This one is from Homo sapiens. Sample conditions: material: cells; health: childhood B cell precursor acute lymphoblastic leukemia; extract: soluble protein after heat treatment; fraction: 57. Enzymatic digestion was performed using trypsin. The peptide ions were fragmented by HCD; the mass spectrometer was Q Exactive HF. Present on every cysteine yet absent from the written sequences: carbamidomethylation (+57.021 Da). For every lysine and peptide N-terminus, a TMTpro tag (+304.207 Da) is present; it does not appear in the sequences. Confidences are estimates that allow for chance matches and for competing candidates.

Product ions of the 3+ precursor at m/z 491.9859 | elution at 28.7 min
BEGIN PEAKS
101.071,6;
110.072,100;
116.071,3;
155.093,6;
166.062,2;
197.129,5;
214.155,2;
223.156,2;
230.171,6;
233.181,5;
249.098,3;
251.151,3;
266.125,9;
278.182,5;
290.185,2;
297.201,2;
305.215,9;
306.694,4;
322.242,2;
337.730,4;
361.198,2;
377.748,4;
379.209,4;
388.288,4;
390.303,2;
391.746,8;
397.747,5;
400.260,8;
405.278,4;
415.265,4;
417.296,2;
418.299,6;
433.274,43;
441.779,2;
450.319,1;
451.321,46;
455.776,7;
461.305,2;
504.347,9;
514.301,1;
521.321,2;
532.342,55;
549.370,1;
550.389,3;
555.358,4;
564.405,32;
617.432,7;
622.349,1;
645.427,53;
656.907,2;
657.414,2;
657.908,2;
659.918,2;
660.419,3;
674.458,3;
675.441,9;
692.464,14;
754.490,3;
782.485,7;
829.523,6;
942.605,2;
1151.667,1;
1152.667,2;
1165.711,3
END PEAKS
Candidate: QVLHQLK (confidence 0.99)
Molecular formula: C55[13C]14H118N14[15N]4O16; Mass error: +2.3 ppm; Protein's organism: Homo sapiens; Residues the ladder does not order: none
Labelled peaks:
mz,ion
451.32,y1
564.41,y2
692.46,y3
829.52,y4
415.27,y4(2+)
942.61,y5
433.27,b1
532.34,b2
645.43,b3
782.49,b4
391.75,b4(2+)
455.78,b5(2+)
675.44,y3-NH3
405.28,a1
504.35,a2
617.43,a3
754.49,a4
223.16,LH-CO internal
251.15,LH internal
266.13,HQ internal
379.21,LHQ internal
101.07,Q immonium
110.07,H immonium
305.22,whole tag